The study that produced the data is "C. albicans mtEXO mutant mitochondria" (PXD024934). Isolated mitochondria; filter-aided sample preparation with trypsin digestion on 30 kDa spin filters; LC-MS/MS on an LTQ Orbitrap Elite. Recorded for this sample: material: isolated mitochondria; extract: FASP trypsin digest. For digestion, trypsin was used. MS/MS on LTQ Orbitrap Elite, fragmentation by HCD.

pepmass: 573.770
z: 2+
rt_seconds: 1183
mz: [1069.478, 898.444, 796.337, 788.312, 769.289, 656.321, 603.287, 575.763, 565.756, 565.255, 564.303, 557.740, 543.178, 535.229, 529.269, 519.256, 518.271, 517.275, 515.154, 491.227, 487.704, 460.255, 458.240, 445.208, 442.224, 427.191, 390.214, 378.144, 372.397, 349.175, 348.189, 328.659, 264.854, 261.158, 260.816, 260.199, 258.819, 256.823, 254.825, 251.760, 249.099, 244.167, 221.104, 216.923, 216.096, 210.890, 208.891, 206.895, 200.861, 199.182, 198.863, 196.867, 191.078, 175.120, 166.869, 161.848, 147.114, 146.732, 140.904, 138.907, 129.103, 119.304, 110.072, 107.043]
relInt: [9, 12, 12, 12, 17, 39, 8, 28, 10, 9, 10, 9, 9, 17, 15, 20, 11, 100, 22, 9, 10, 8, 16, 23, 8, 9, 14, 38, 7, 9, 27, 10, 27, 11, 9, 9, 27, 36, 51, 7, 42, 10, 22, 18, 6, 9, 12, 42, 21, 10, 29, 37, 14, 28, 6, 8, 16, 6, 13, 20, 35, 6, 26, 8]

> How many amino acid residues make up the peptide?
A total of 9 residues.

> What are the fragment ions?
175.120 y1, 390.214 y3, 519.256 y4, 656.321 y5, 328.659 y5^2, 898.444 y7, 249.099 b2, 378.144 b3, 491.227 b4, 221.104 a2, 565.255 prec-17^2, 110.072 H immonium, 565.756 prec-17^2+i

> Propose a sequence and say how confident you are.
[Gln->pyro-Glu]-QHELHETNR
How sure: 0.99

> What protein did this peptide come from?
Golgi to ER traffic protein 1 (GET1, Q5ACW6), residues 57 to 65.

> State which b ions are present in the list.
b2, b3 and b4.